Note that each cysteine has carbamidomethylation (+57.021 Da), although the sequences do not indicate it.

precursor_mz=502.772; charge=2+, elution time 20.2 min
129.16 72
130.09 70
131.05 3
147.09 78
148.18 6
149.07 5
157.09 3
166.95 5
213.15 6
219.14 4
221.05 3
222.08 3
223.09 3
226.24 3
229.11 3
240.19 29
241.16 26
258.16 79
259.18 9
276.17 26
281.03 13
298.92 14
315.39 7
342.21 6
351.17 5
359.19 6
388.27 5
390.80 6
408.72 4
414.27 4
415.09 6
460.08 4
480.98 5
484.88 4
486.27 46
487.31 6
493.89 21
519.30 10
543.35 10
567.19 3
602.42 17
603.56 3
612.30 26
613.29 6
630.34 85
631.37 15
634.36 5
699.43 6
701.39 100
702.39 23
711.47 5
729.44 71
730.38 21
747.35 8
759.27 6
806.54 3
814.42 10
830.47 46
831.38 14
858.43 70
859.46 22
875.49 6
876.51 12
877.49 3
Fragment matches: y1 +K 147.09; y2 +E 276.17; y5 +GSV 519.30; y6 +D 634.36; y7 +L 747.35; b2 +TR 258.16; b4 +LD 486.27; b5 +G 543.35; b6 +S 630.34; b7 +V 729.44; b8 +E 858.43; y1-18 129.16; b2-18 240.19; b6-18 612.30; b7-18 711.47; prec-18^2 493.89; b4 isotope 487.31; b6 isotope 631.37; b8 isotope 859.46
Putative peptide: TRLDGSVEK
Posterior probability: 99%
PTMs: none
Formula: C41H73N13O16
Share of listed intensity explained: 57%
Organism: Mycolicibacterium smegmatis
Observed mass: 1003.529 Da
Stretches of unproven order: T1-R2

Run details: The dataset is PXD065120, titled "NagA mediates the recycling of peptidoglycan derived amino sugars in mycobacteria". Sample source (organism): Mycolicibacterium smegmatis. The sample: material: whole cells; medium: Middlebrook 7H9; time: mid-exponential phase (OD600 0.8); genotype: wild type. Digestion of the proteins employed trypsin. Spectra from Orbitrap Fusion. Fragment m/z values are accurate only to about 0.5.